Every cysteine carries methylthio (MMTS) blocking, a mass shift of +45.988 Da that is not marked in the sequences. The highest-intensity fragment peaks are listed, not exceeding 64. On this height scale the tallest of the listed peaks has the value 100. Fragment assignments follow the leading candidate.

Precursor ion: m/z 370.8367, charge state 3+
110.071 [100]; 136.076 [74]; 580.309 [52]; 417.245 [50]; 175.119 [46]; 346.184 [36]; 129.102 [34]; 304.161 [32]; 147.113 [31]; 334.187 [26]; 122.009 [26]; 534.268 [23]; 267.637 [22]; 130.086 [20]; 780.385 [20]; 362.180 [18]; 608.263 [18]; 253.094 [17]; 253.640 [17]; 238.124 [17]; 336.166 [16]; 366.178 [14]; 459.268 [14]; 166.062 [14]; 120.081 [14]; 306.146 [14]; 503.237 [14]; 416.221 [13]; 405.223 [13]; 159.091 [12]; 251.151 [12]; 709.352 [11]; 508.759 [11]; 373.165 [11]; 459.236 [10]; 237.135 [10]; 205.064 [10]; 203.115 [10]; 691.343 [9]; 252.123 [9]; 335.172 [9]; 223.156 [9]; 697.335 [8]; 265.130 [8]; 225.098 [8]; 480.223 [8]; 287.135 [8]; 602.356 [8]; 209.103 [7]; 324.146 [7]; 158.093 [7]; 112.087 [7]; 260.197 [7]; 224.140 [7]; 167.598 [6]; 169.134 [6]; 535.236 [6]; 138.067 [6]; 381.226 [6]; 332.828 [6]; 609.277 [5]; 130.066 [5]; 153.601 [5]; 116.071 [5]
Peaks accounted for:
- immonium H, 110.071
- immonium R-NH3, 112.087
- y1-NH3, 158.093
- y1, 175.119
- a2, 225.098
- b4^2, 252.123
- b2, 253.094
- y3, 346.184
- b3, 366.178
- y6^2, 373.165
- y4, 459.268
- b4, 503.237
- y5, 608.263
Interpretation: DHIHCLGNR (99%)
Modified residues: only the fixed ones; Elemental formula: C44H71N17O13S2; Calculated mass: 1109.4859 Da; Precursor mass error: +2.2 ppm; Matched intensity: 28%; Taxon: Rattus norvegicus

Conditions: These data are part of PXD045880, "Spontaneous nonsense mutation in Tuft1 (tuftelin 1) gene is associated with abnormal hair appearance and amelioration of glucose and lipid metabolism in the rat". Origin (species): Rattus norvegicus. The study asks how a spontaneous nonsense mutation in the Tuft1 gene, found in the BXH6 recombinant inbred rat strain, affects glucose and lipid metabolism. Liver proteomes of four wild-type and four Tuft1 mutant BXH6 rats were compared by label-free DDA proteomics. Sample conditions: strain: BXH6 recombinant inbred; material: liver; genotype: Tuft1 nonsense mutant. enzyme=trypsin. Precursors were fragmented using HCD; instrument: Orbitrap Exploris 480.